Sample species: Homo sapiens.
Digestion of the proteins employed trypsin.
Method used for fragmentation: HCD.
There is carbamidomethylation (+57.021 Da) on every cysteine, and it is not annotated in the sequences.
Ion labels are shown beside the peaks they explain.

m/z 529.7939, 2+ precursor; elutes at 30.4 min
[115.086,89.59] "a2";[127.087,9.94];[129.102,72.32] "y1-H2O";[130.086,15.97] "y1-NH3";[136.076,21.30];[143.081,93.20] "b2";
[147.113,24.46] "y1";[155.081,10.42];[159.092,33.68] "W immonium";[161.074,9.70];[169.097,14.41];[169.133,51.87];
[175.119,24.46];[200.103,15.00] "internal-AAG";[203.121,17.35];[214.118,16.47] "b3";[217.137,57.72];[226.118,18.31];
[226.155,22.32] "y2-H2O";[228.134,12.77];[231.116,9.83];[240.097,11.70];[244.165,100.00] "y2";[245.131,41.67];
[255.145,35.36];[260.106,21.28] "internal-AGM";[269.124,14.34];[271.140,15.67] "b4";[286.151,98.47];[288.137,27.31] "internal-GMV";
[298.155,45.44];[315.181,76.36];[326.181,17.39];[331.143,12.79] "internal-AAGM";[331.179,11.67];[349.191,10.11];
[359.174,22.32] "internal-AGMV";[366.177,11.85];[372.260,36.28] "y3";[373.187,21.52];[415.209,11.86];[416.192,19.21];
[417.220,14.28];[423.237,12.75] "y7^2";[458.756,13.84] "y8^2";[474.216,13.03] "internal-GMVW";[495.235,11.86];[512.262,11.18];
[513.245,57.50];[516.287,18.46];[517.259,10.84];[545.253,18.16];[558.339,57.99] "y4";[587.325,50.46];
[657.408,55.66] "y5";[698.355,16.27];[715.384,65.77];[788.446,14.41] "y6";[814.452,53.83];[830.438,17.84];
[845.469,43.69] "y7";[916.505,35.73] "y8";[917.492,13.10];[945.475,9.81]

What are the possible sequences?
AAAGMVWKPK (prob. 99%)

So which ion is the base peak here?
That peak, m/z 244.165, is y2: the last 2 residues (PK), charge 1+.